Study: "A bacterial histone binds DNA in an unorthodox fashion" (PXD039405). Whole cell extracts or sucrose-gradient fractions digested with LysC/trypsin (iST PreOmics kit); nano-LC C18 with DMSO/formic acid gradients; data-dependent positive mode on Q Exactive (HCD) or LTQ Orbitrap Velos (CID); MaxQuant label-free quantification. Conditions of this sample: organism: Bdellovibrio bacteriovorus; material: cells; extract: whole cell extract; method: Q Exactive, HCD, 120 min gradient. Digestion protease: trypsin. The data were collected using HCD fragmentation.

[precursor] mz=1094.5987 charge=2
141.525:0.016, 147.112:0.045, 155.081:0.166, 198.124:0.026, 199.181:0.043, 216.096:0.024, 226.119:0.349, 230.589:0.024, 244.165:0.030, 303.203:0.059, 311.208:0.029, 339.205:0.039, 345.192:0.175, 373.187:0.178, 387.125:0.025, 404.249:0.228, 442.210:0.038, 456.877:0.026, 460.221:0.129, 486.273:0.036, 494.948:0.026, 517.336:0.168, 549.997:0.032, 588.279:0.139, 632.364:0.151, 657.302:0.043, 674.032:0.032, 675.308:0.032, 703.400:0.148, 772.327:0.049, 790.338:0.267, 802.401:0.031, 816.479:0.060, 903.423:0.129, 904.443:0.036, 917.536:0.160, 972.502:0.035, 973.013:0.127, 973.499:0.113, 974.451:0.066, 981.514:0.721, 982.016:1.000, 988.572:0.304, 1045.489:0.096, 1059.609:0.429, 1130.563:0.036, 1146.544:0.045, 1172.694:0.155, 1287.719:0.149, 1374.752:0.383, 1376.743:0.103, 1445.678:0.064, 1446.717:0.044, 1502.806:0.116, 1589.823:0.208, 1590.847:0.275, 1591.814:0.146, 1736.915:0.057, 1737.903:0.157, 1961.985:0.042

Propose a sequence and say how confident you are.
LLPGAFSQSDIAATLADITGVK
Estimated probability: 0.99

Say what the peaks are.
147.11 (y1) | 303.20 (y3) | 404.25 (y4) | 517.34 (y5) | 632.36 (y6) | 703.40 (y7) | 816.48 (y8) | 917.54 (y9) | 988.57 (y10) | 1059.61 (y11) | 1172.69 (y12) | 1287.72 (y13) | 1374.75 (y14) | 1502.81 (y15) | 1589.82 (y16) | 1736.92 (y17) | 981.51 (y20++) | 972.50 (y20-H2O++) | 973.01 (y20-NH3++) | 199.18 (a2) | 155.08 (int PG) | 216.10 (int SQ) | 226.12 (int PGA) | 339.21 (int LPGA) | 373.19 (int PGAF) | 460.22 (int PGAFS) | 588.28 (int PGAFSQ) | 982.02 (y20++ isotope)

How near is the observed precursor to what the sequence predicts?
Calculated m/z: 1094.5966; error: +1.9 ppm.

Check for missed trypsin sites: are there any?
No, none.

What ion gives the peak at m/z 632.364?
Identity of m/z 632.364: y6 - the last 6 residues (DITGVK), charge 1+.